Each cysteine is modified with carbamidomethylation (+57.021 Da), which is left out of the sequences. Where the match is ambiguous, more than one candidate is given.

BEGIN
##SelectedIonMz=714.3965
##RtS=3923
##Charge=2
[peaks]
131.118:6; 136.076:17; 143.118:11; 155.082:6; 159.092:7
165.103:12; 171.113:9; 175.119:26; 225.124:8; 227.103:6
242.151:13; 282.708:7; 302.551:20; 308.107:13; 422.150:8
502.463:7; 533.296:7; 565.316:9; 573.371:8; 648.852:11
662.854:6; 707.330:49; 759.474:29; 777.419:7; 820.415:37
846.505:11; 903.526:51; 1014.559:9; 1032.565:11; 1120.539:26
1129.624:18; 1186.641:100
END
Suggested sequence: LQGPEGSSVALTIR
Confidence: high, 99%
PTMs: none
Elemental formula: C61H106N18O21
Explained intensity: 59%
Cleavages seen: 8 of 13
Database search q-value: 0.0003
Protein: C-terminal processing peptidase (KK1_023163, A0A151T111)
Organism: Cajanus cajan
Order taken from the database: L1-Q2, S8-V9, A10-I13
Labelled peaks:
| m/z | ion |
|---|---|
| 143.118 | VA-CO internal |
| 155.082 | GP internal |
| 171.113 | VA internal |
| 175.119 | y1 |
| 225.124 | b2-NH3 |
| 227.103 | PE internal |
| 242.151 | b2 |
| 565.316 | y11++ |
| 573.371 | y5 |
| 648.852 | y13-H2O++ |
| 759.474 | y7 |
| 846.505 | y8 |
| 903.526 | y9 |
| 1014.559 | y10-H2O |
| 1032.565 | y10 |
| 1129.624 | y11 |
| 1186.641 | y12 |
Probably mixed in: FCNWITSTENR, 2+, precursor 714.32. Ions: b2 308.107, b3 422.150, y6 707.330, y7 820.415, y9 1120.539

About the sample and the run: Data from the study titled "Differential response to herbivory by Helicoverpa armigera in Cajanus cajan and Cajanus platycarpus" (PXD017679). Organism(s): Cajanus cajan. The sample: material: leaf. Proteolysis was carried out with trypsin. The data come from Q Exactive HF.